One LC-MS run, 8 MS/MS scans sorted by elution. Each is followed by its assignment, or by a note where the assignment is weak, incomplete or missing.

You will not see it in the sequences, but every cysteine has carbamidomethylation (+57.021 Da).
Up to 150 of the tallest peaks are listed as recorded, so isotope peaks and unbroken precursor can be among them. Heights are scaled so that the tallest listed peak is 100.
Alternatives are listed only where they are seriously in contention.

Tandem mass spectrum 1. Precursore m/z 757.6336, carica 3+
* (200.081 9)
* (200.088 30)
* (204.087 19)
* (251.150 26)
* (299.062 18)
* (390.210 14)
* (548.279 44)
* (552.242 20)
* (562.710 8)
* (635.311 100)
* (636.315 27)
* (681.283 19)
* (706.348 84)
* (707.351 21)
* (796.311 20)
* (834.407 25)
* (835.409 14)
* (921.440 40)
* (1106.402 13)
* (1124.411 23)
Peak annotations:
251.150 → b2
390.210 → y4
548.279 → y6
552.242 → b5
562.710 → b11-H3PO4++
635.311 → y7
636.315 → y7 isotope
681.283 → b6
706.348 → y8
707.351 → y8 isotope
796.311 → b7
834.407 → y9
835.409 → y9 isotope
921.440 → y10
1124.411 → b11-H3PO4
Sequences that fit:
- HLDGEEDGSS(ph)DQSQASGTTGGR (confidence 55%)
- HLDGEEDGS(ph)SDQSQASGTTGGR (confidence 45%)
Same sequence; the site is what is uncertain.

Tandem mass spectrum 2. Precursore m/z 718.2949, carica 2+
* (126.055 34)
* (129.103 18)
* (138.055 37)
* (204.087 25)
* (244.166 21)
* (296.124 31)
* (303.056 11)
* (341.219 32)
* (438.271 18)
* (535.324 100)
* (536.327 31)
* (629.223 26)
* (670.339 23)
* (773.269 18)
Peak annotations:
129.103 → y1-H2O
244.166 → y2
341.219 → y3
438.271 → y4
535.324 → y5
536.327 → y5 isotope
Sequences that fit:
- SSS(ph)PEAM(ox)DPPPPK (confidence 70%)
- SS(ph)SPEAM(ox)DPPPPK (confidence 15%)
- S(ph)SSPEAM(ox)DPPPPK (confidence 5%)
Same sequence; the site is what is uncertain.

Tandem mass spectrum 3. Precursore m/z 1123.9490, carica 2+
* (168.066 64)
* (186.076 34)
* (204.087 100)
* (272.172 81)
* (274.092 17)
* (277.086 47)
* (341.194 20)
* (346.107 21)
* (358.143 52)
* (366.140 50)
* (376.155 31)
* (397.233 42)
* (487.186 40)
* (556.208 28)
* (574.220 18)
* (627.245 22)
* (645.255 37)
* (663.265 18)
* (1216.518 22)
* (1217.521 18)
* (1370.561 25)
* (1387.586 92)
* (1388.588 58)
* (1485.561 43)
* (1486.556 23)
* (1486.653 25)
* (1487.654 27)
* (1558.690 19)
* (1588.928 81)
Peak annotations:
272.172 → y2
277.086 → internal M(ox)E
341.194 → y3-H3PO4
358.143 → b3-H2O
376.155 → b3
487.186 → b4-H2O
574.220 → b5-H2O
645.255 → b6-H2O
663.265 → b6
1216.518 → y12-H3PO4
1217.521 → y12-H3PO4 isotope
1387.586 → y14-H3PO4
1388.588 → y14-H3PO4 isotope
1485.561 → y14
1486.556 → y14 isotope
1486.653 → y15-H3PO4
1487.654 → y15-H3PO4 isotope
Sequences that fit:
- EVM(ox)ESAVGNSSGSGQNEES(ph)PR (confidence 90%)

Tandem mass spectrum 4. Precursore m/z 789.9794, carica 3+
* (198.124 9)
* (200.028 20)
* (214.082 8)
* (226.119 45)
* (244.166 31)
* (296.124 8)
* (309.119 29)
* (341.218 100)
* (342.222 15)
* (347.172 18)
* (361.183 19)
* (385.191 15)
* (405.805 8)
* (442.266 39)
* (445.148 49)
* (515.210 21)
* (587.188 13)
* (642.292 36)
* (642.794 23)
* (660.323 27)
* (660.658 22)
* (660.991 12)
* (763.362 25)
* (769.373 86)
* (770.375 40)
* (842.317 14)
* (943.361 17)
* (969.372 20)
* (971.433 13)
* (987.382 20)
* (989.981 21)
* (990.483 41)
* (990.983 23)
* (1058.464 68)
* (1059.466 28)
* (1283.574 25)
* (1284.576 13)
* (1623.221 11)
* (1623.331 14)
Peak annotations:
198.124 → internal PQ-CO
214.082 → b3-H2O
226.119 → internal PQ
244.166 → y2
341.218 → y3
342.222 → y3 isotope
385.191 → y7++
442.266 → y4
515.210 → internal PQSSD
642.292 → y12++
642.794 → y12++ isotope
769.373 → y7
770.375 → y7 isotope
971.433 → y9
987.382 → b11-H3PO4
1058.464 → y10
1059.466 → y10 isotope
1283.574 → y12
1284.576 → y12 isotope
Sequences that fit:
- SSGSSGCPS(ph)PTPQSSDPDDTPPK (confidence 50%)
- S(ph)SGSSGCPSPTPQSSDPDDTPPK (confidence 10%)
- SS(ph)GSSGCPSPTPQSSDPDDTPPK (confidence 10%)
- SSGSS(ph)GCPSPTPQSSDPDDTPPK (confidence 10%)
Same sequence; the site is what is uncertain.

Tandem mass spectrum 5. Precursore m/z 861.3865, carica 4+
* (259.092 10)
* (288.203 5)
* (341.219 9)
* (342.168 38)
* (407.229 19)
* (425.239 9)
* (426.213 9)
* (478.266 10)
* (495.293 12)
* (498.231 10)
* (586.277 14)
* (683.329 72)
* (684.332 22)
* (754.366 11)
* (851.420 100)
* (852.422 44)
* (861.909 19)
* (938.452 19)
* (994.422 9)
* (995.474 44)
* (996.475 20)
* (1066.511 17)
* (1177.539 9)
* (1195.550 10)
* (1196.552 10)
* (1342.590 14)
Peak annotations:
259.092 → internal EE
341.219 → b3
342.168 → y6++
425.239 → b4-NH3
426.213 → y8++
495.293 → b5-H2O
586.277 → y5
683.329 → y6
684.332 → y6 isotope
754.366 → y7
851.420 → y8
852.422 → y8 isotope
938.452 → y9
994.422 → b19-H2O++
995.474 → y10
996.475 → y10 isotope
1066.511 → y11
1177.539 → y12-H2O
1195.550 → y12
1196.552 → y12 isotope
Sequences that fit:
- QVLTAPGS(ph)AGQPRSEDEDSLEEAGSPAPGPCPR (confidence 30%)
- QVLTAPGSAGQPRSEDEDS(ph)LEEAGSPAPGPCPR (confidence 30%)
- QVLTAPGSAGQPRS(ph)EDEDSLEEAGSPAPGPCPR (confidence 30%)
Same sequence; the site is what is uncertain.

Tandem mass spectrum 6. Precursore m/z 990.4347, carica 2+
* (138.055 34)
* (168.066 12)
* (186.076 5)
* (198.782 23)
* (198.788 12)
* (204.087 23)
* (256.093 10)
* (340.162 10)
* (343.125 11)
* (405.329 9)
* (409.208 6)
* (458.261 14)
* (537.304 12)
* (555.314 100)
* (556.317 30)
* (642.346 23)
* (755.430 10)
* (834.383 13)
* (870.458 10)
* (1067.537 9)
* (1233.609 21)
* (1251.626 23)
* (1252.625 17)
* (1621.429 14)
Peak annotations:
256.093 → b3-H2O
343.125 → b4-H2O
409.208 → internal PPDV
458.261 → y4
537.304 → y5-H2O
555.314 → y5
556.317 → y5 isotope
642.346 → y6
755.430 → y7
870.458 → y8
1067.537 → y10-H3PO4
1251.626 → y12-H3PO4
1252.625 → y12-H3PO4 isotope
Sequences that fit:
- DSASAAGAPSS(ph)QDLSPPDVK (confidence 65%)
- DSASAAGAPS(ph)SQDLSPPDVK (confidence 20%)
Same sequence; the site is what is uncertain.

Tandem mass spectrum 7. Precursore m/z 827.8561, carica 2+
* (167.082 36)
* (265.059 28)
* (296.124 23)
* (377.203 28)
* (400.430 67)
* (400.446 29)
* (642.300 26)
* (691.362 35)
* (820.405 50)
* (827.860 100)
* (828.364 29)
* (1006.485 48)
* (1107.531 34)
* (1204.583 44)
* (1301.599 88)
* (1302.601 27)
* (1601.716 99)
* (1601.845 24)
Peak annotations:
377.203 → y3
691.362 → y6
820.405 → y7
1006.485 → y8
1107.531 → y9
1204.583 → y10
Sequences that fit:
- GEPS(ph)PTWESNITEK (confidence 90%)

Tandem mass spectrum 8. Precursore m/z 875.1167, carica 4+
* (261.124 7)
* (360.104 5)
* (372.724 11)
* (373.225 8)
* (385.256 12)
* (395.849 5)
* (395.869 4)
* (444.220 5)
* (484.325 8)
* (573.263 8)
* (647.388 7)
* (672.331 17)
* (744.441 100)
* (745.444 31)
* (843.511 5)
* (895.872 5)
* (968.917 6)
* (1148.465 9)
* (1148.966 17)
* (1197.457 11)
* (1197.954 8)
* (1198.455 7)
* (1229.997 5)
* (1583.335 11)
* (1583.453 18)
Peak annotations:
261.124 → internal PY
360.104 → internal DED
372.724 → y6++
373.225 → y6++ isotope
385.256 → y3
444.220 → b4
484.325 → y4
573.263 → b5
647.388 → y5
672.331 → b6
744.441 → y6
745.444 → y6 isotope
843.511 → y7
895.872 → b17-H3PO4++
1197.457 → b22-H3PO4++
1197.954 → b22-H3PO4++ isotope
1198.455 → b22-H3PO4++ 2nd isotope
Sequences that fit:
- ARTDEVPAGGS(ph)RS(ph)EAEDEDDEDYVPYVPLR (confidence 75%)
- ARTDEVPAGGSRS(ph)EAEDEDDEDY(ph)VPYVPLR (confidence 5%)
- ARTDEVPAGGS(ph)RSEAEDEDDEDY(ph)VPYVPLR (confidence 5%)
Same sequence; the site is what is uncertain.

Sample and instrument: Source species: Homo sapiens. Recorded for this sample: strain: U2OS; material: cells; genotype: stable HA-RelA expression; treatment: etoposide; dose: 50 µM; time: 60 min; medium: DMEM with 10% FBS; extract: anti-HA RelA immunoprecipitation, TiO2 phosphopeptide enrichment. Proteins were subjected to digestion with trypsin. Acquisition details: instrument Q Exactive HF, fragmentation HCD.